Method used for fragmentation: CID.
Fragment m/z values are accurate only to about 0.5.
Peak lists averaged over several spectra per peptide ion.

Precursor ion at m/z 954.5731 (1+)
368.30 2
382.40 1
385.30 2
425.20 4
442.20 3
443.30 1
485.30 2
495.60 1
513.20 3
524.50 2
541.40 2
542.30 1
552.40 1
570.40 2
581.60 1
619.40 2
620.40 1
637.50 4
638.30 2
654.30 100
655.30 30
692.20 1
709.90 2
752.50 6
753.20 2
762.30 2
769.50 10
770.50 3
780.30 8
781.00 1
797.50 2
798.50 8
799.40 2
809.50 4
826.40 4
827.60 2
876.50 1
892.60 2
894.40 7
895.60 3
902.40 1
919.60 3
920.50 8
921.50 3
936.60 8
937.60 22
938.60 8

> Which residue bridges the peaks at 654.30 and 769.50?
Here the gap is 115.20, a match for aspartate (D) with its residue mass of 115.03.

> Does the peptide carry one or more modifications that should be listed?
Negative.

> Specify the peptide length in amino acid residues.
Its length is 9 residues.

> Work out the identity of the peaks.
654.30: y6+
769.50: y7+
937.60: prec-NH3+
655.30: y6+ isotope
770.50: y7+ isotope

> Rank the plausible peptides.
#1 KGDIVGPIR (99%)

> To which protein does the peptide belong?
Chaperone SurA (surA, P0ABZ6), residues 252 to 260.

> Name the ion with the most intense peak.
The annotation at m/z 654.30 is y6+, which stands for the last 6 residues (IVGPIR), charge 1+.

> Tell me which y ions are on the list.
y6 and y7.